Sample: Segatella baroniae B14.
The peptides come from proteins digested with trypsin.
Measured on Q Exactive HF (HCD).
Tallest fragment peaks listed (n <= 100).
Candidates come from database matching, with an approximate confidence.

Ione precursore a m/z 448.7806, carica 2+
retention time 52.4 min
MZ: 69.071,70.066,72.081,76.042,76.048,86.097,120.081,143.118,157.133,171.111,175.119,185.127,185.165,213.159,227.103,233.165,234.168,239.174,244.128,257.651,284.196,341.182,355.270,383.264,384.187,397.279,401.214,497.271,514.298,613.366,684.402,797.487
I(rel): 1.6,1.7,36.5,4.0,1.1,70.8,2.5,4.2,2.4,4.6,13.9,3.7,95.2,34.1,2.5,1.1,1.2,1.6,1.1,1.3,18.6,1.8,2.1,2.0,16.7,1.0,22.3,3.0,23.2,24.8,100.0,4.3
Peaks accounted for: y1 +R = 175.119 | y3 +PE = 401.214 | y4 +L = 514.298 | y4++ = 257.651 | y5 +V = 613.366 | y6 +A = 684.402 | y7 +I = 797.487 | b2 +VI = 213.159 | b3 +A = 284.196 | b4 +V = 383.264 | y3-NH3 = 384.187 | y4-NH3 = 497.271 | a2 = 185.165 | a4 = 355.270 | internal-AV-CO = 143.118 | internal-IA-CO = 157.133 | internal-AV = 171.111 | internal-IA = 185.127 | internal-PE = 227.103 | internal-IAVL = 397.279 | imm. P = 70.066 | imm. V = 72.081 | imm. L/I = 86.097
Match: VIAVLPER [high, 99%]
Mods: none | Error: -2.7 ppm | Explained intensity: 97% | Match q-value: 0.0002 | Source protein: Uncharacterized protein (PBR_2602, D8DYV7) | Location: 7-14 | Precursor neutral mass: 895.547 Da | Residues whose order the peaks leave open: P6-E7